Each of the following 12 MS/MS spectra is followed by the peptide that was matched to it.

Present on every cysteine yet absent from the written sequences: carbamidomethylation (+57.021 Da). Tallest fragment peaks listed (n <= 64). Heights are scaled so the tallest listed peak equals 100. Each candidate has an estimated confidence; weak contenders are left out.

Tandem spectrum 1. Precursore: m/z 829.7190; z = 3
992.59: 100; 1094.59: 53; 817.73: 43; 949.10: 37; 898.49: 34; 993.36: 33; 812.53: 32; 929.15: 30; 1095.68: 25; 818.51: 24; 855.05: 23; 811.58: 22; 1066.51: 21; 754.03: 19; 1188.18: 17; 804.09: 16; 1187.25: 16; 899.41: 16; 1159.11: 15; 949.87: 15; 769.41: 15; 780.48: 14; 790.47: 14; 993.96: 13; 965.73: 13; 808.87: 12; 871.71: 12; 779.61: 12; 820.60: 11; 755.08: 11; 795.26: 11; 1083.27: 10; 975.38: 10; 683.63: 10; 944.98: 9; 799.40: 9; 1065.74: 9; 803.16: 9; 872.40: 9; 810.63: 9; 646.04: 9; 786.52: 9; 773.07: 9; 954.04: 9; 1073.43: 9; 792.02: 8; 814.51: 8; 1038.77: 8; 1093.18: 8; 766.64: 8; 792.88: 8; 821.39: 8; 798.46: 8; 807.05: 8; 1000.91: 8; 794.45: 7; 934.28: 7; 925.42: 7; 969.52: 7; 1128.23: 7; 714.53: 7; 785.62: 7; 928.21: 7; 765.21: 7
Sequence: IGEGFSTSGDMDNFQNQLKDGVK (high, 90%)
Elemental formula: C105H163N29O39S | Bond coverage: 8 of 22
Marked peaks: 646.04 (y11++); 855.05 (y15++); 898.49 (y16++); 949.10 (y17++); 992.59 (y18++); 1093.18 (b20++); 1094.59 (y20++); 1159.11 (y21++)

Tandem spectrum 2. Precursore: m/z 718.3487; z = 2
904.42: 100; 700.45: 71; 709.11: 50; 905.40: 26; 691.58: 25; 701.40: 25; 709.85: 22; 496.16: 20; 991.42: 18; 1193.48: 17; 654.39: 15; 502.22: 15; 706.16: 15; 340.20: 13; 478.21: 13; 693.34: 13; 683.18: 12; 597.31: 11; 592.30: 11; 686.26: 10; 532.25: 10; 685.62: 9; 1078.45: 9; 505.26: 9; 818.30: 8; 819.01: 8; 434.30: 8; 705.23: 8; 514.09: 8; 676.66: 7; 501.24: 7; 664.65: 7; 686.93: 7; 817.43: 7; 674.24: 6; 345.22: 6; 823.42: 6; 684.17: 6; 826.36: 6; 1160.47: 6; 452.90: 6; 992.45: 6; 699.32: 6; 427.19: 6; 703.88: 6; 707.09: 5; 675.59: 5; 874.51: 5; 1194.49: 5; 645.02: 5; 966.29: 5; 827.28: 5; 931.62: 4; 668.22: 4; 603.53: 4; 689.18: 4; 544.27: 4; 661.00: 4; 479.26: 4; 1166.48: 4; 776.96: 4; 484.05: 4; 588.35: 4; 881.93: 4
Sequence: ELDSSPNTSASLSK (very high, 99%)
Elemental formula: C58H98N16O26 | Bond coverage: 8 of 13
Marked peaks: 340.20 (b3-H2O+); 427.19 (b4-H2O+); 434.30 (y4+); 496.16 (y10++); 505.26 (y5+); 514.09 (b5-H2O+); 532.25 (b5+); 592.30 (y6+); 597.31 (y12++); 693.34 (y7+); 709.11 (prec-H2O++); 826.36 (b8-H2O+); 904.42 (y9+); 905.40 (y9+ isotope); 991.42 (y10+); 992.45 (y10+ isotope); 1078.45 (y11+); 1193.48 (y12+); 1194.49 (y12+ isotope)

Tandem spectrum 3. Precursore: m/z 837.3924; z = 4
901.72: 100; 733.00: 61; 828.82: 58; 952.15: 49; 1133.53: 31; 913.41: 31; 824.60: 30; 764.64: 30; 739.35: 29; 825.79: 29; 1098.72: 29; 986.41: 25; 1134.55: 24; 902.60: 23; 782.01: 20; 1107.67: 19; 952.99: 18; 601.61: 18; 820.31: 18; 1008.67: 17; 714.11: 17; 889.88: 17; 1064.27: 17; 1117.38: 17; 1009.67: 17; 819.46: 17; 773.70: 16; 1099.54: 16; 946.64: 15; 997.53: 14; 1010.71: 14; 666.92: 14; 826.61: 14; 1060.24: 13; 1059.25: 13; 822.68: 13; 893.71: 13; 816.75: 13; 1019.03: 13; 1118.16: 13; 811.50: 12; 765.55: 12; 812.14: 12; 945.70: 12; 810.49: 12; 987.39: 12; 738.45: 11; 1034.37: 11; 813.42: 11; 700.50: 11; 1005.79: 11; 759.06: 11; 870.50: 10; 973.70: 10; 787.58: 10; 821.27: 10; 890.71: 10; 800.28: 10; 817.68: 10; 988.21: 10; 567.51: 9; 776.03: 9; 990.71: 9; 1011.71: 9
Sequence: NTVEHIYEFPTLTPDEVEDMISHPFETR (high, 90%)
Elemental formula: C149H220N36O50S | Bond coverage: 6 of 27 | From protein: GMP_PDE_delta domain-containing protein (CGI_10025677, K1S270) | Location: 169-196
Marked peaks: 901.72 (y15++); 952.15 (y16++); 986.41 (y8+ or b8+); 1008.67 (y17++); 1059.25 (y18++); 1107.67 (y19++); 1117.38 (y9+); 1133.53 (b9+); 1134.55 (b9+ isotope)

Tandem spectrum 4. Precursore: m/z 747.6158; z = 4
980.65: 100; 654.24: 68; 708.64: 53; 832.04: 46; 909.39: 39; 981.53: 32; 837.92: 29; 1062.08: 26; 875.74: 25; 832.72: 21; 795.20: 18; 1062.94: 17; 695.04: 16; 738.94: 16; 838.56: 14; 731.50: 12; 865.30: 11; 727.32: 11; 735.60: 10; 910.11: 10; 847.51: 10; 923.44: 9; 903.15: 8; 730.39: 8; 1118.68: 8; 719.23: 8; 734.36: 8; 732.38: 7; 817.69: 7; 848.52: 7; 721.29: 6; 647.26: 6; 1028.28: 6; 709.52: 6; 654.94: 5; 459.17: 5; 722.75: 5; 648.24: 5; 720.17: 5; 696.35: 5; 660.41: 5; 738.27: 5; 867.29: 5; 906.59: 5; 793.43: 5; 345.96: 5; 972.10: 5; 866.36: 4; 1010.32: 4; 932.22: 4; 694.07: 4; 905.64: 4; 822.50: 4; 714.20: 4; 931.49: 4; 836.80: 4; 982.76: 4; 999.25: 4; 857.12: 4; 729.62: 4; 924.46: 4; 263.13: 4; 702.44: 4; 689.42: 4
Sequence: DM(+15.99)TIQFIYPNDADEHHLSLAEALVTK (very high, 99%)
Elemental formula: C132H203N33O44S | Bond coverage: 10 of 25
Marked peaks: 263.13 (b2+); 459.17 (b4-H2O+); 654.24 (y18+++); 660.41 (y6+); 708.64 (y19+++); 731.50 (y7+); 732.38 (y7+ isotope); 734.36 (b6-H2O+); 795.20 (y21+++); 817.69 (y15++); 847.51 (b7-H2O+); 848.52 (b7-H2O+ isotope); 865.30 (b7+); 866.36 (b7+ isotope); 909.39 (y24+++); 923.44 (y17-NH3++ or y17-H2O++); 931.49 (y9+); 932.22 (y17++); 980.65 (y18++); 1062.08 (y19++); 1118.68 (y20++)

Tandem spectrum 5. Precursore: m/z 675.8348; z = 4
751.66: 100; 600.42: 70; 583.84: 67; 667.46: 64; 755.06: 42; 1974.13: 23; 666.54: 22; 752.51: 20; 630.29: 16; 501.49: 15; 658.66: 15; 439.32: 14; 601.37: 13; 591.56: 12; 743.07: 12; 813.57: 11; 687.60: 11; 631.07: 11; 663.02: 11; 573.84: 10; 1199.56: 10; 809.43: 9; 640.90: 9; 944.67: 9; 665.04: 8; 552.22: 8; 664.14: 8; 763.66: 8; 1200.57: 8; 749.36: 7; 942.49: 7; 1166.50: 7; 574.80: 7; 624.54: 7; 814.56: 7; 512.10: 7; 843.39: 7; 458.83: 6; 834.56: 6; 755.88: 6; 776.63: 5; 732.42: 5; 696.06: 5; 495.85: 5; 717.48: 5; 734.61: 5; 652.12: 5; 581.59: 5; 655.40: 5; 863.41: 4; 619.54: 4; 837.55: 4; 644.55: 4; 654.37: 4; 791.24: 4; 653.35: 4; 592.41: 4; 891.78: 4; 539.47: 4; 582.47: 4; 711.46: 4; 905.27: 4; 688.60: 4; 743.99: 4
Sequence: VHAAGPGLEKGEINQPCEFNIYTR (high, 90%)
Elemental formula: C118H182N34O37S | Bond coverage: 8 of 23
Marked peaks: 439.32 (y3+); 501.49 (b15+++); 573.84 (b12++); 600.42 (y9++); 630.29 (b13++ or b18+++); 666.54 (y5+); 687.60 (b14++); 751.66 (b15++); 755.06 (b21+++); 791.24 (b16-H2O++); 809.43 (b22+++); 813.57 (y6+); 942.49 (y7+); 944.67 (b18++); 1199.56 (y9+); 1200.57 (y9+ isotope)

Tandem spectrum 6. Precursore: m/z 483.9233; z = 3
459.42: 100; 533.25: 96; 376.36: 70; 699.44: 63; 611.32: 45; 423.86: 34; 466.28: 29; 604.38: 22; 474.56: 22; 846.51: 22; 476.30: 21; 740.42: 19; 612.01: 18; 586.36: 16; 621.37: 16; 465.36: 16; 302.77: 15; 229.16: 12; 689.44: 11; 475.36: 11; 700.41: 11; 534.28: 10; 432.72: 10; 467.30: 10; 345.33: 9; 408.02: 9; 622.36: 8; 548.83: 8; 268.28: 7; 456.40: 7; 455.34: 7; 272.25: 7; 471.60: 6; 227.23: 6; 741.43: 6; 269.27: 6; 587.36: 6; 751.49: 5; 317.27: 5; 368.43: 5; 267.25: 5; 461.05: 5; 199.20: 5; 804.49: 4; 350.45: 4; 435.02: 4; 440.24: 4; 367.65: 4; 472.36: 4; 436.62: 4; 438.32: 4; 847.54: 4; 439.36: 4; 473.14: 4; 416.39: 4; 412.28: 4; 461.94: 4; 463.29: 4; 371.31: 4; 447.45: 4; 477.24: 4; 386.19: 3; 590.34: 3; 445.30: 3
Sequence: LDPFIIFAGGM(+15.99)PR (very high, 99%)
Elemental formula: C68H104N16O17S | Bond coverage: 7 of 12
Marked peaks: 229.16 (b2+); 272.25 (y2+); 302.77 (y6++); 376.36 (y7++); 423.86 (b7++); 432.72 (y8++); 459.42 (b8++); 476.30 (y4+); 477.24 (y4+ isotope); 533.25 (y5+); 534.28 (y5+ isotope); 586.36 (b5+); 587.36 (b5+ isotope); 604.38 (y6+); 611.32 (y11++); 699.44 (b6+); 700.41 (b6+ isotope); 751.49 (y7+); 846.51 (b7+); 847.54 (b7+ isotope)

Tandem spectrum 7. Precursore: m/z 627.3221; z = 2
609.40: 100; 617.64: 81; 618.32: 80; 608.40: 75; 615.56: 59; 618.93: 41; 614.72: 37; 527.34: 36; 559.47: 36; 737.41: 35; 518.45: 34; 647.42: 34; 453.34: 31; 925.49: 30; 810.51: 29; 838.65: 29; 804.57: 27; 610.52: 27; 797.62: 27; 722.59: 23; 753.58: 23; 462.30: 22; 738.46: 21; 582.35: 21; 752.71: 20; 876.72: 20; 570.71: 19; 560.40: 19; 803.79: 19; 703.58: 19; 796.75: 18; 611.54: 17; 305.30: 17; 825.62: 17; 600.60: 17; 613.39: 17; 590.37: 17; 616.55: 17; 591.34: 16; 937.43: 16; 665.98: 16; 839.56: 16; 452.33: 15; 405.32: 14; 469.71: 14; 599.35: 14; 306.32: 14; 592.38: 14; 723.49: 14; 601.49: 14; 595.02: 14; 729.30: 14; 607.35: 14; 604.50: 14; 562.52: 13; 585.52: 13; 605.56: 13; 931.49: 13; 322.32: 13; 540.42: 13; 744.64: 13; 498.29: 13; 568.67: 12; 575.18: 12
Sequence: LSQDYSSVLNK (very high, 99%)
Elemental formula: C54H88N14O20 | Bond coverage: 4 of 10
Marked peaks: 527.34 (y9++); 590.37 (b5-NH3+); 607.35 (b5+); 618.32 (prec-H2O++); 647.42 (y6+); 810.51 (y7+); 925.49 (y8+)

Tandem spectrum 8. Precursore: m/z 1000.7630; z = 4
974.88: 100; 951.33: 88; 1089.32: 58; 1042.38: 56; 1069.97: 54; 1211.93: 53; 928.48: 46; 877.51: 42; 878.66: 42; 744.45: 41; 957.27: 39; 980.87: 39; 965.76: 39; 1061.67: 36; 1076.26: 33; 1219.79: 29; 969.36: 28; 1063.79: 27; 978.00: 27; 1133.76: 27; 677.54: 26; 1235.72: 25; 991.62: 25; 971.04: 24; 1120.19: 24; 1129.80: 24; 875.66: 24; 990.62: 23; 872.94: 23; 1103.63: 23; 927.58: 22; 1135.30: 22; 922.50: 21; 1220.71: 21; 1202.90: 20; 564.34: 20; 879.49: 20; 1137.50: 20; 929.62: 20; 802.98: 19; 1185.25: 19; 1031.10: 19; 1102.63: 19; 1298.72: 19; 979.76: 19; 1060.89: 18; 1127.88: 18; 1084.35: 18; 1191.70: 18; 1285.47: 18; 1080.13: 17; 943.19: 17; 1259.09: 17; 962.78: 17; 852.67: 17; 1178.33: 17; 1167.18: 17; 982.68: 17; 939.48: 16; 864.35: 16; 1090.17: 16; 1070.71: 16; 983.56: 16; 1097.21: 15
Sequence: SPLPNHVITMLNNFPHNLHPMTQFSAAITVLNSESK (high, 90%)
Elemental formula: C178H279N49O52S2 | Bond coverage: 9 of 35
Marked peaks: 564.34 (y5+); 677.54 (y6+); 877.51 (y8+); 957.27 (b25+++); 980.87 (b26+++ or y18++); 990.62 (y9+); 1061.67 (y10+); 1089.32 (b19++); 1211.93 (y22++); 1219.79 (y12+); 1220.71 (y12+ isotope)

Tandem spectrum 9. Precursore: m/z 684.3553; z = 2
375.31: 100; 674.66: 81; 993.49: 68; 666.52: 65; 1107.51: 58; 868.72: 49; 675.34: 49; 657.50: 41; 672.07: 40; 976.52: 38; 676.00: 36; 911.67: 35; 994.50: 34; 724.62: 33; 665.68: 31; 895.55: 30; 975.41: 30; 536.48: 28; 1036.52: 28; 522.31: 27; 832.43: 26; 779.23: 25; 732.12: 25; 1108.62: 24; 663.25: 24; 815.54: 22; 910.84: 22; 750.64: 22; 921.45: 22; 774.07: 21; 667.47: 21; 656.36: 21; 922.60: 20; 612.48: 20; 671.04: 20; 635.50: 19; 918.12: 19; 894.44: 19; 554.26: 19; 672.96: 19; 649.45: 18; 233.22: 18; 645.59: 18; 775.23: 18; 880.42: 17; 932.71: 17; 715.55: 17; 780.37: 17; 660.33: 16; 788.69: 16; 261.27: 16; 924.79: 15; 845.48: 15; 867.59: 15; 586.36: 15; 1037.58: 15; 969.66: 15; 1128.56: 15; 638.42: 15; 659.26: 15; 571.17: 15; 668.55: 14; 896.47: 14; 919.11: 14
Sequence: FIAGFENTIPMK (very high, 99%)
Elemental formula: C64H98N14O17S | Bond coverage: 6 of 11 | From protein: SH2 domain-containing protein (A0A8W8HPB3) | Location: 310-321
Marked peaks: 233.22 (a2+); 261.27 (b2+); 375.31 (y3+); 536.48 (b5+); 554.26 (y10++); 675.34 (prec-H2O++); 779.23 (b7+); 832.43 (y7+); 880.42 (b8+); 975.41 (b9-H2O+); 993.49 (b9+); 994.50 (b9+ isotope); 1036.52 (y9+); 1037.58 (y9+ isotope); 1107.51 (y10+); 1108.62 (y10+ isotope)

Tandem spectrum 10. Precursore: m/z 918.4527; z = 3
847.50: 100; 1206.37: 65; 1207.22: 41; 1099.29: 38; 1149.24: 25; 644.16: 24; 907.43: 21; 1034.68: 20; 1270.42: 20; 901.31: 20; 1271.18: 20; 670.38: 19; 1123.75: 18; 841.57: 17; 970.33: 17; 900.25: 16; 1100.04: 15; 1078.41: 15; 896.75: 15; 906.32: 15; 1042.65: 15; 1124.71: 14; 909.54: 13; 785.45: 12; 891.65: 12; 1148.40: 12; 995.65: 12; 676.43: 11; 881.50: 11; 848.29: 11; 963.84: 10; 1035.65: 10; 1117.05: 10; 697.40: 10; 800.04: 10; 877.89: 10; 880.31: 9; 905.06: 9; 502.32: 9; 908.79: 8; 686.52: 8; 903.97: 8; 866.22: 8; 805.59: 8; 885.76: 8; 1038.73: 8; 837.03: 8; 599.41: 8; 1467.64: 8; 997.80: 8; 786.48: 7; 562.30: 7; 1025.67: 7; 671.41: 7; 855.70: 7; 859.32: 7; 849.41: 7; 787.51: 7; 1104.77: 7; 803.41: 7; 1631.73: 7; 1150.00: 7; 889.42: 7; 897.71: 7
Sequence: TLKDVEENFMMEYPLKDAPVQQK (very high, 99%)
Elemental formula: C122H193N29O39S2 | Bond coverage: 12 of 22
Marked peaks: 502.32 (y4+); 562.30 (y10++); 599.41 (y5+); 644.16 (y11++); 670.38 (y6+); 671.41 (y6+ isotope); 686.52 (b6+); 785.45 (y7+); 786.48 (y7+ isotope); 847.50 (y21+++); 903.97 (y15-H2O++); 970.33 (y16++); 1025.67 (y17-H2O++); 1034.68 (y17++); 1042.65 (b17++); 1078.41 (b18++); 1099.29 (y18++); 1123.75 (y10+); 1124.71 (y10+ isotope); 1148.40 (y19++); 1206.37 (y20++); 1270.42 (y21++); 1467.64 (b12+)

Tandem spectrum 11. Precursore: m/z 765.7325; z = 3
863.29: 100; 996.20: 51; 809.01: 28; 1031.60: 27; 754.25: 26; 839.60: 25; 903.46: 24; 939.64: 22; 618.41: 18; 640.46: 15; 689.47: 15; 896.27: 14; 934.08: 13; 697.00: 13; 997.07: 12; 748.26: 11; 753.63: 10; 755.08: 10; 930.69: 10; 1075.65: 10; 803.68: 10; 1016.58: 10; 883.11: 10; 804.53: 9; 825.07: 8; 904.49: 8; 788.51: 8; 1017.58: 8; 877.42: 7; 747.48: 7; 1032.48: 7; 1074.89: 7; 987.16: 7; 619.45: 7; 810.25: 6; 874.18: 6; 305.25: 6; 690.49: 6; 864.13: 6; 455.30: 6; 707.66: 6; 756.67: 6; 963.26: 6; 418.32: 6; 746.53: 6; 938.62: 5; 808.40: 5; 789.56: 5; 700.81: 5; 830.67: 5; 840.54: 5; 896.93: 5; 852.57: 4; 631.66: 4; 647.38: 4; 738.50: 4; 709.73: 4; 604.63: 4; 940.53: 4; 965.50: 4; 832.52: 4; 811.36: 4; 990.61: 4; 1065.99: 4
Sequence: IFQDKEAMMGGALDVASLIASK (very high, 99%)
Elemental formula: C100H167N25O32S2 | Bond coverage: 9 of 21 | From protein: Delta(3,5)-Delta(2,4)-dienoyl-CoA isomerase, mitochondrial (A0A8W8HWJ5) | Location: 237-258
Marked peaks: 305.25 (y3+); 418.32 (y4+); 618.41 (y6+); 619.45 (y6+ isotope); 640.46 (b12++); 689.47 (y7+); 690.49 (y7+ isotope); 697.00 (b13++); 754.25 (b14++); 788.51 (y8+); 789.56 (y8+ isotope); 839.60 (b16++); 883.11 (b17++); 903.46 (y9+); 904.49 (y9+ isotope); 930.69 (b18-H2O++); 939.64 (b18++); 996.20 (b19++); 1016.58 (y10+); 1017.58 (y10+ isotope); 1031.60 (b20++)

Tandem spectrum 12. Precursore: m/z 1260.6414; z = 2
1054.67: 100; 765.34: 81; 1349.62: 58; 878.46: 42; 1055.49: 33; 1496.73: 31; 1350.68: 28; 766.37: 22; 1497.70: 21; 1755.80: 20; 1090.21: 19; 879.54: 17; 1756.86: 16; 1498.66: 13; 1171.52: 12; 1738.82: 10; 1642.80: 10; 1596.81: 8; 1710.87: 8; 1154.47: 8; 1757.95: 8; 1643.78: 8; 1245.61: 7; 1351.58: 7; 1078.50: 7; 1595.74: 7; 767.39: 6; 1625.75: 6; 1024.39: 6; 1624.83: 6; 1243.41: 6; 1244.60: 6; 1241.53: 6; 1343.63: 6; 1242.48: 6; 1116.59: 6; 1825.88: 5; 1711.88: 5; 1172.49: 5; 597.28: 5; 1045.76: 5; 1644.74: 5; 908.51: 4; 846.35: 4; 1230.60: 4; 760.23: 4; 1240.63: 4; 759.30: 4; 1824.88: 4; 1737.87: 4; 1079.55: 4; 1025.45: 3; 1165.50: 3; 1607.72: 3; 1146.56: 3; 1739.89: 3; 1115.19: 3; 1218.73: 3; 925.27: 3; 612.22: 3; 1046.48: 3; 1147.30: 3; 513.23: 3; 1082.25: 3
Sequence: VELAPWNDVFSPSSILPASFTSR (very high, 99%)
Elemental formula: C116H174N28O35 | Bond coverage: 12 of 22 | From protein: Alpha-crystallin B chain (CGI_10012084, K1PS84) | Location: 40-62
Marked peaks: 597.28 (y5+); 765.34 (y7+); 766.37 (y7+ isotope); 878.46 (y8+); 879.54 (y8+ isotope); 908.51 (b8-NH3+); 925.27 (b8+); 1024.39 (b9+); 1025.45 (b9+ isotope); 1054.67 (y19++); 1078.50 (y10+); 1079.55 (y10+ isotope); 1090.21 (y20++); 1146.56 (y21++); 1154.47 (b10-NH3+); 1165.50 (y11+); 1171.52 (b10+); 1172.49 (b10+ isotope); 1230.60 (a11+); 1240.63 (b11-H2O+); 1241.53 (b11-NH3+); 1242.48 (b11-NH3+ isotope); 1245.61 (y12-NH3+); 1349.62 (y13+); 1350.68 (y13+ isotope); 1496.73 (y14+); 1497.70 (y14+ isotope); 1595.74 (y15+); 1624.83 (b15-H2O+); 1642.80 (b15+); 1643.78 (b15+ isotope); 1710.87 (y16+); 1711.88 (y16+ isotope); 1737.87 (b16-H2O+); 1738.82 (b16-NH3+); 1739.89 (b16-NH3+ isotope); 1755.80 (b16+); 1756.86 (b16+ isotope)

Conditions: The sample comes from Magallana gigas. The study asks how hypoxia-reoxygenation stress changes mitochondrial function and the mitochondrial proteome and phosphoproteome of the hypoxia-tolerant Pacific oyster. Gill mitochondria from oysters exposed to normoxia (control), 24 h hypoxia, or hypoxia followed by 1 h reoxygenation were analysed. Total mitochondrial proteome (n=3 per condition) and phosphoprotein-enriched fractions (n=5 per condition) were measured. Protease used: trypsin. MS2 resolution: low (0.5 m/z tolerance).